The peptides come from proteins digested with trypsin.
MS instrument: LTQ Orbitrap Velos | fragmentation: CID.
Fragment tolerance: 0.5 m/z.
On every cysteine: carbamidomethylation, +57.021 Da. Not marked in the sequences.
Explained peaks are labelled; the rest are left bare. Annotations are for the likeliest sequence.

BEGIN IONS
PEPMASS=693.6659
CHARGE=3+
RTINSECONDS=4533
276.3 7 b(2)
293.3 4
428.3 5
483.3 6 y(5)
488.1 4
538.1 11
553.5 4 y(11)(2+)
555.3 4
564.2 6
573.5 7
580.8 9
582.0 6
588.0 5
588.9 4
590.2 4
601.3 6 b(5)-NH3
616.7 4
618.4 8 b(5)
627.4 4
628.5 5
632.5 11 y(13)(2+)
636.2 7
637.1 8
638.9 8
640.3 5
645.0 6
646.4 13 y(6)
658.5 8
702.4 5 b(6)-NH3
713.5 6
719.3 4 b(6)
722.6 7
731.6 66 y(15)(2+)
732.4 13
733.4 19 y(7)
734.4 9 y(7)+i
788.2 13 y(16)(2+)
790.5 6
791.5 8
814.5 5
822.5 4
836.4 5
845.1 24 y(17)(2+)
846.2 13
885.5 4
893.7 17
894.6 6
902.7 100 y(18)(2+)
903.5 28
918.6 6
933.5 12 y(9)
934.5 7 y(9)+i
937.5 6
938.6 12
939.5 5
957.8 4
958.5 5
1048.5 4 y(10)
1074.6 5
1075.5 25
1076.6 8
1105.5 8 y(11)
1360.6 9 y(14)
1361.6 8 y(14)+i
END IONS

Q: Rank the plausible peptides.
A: FQDNLTPSAGDSLSYHAGAK - very high, 99%

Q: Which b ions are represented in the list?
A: b2, b5 and b6.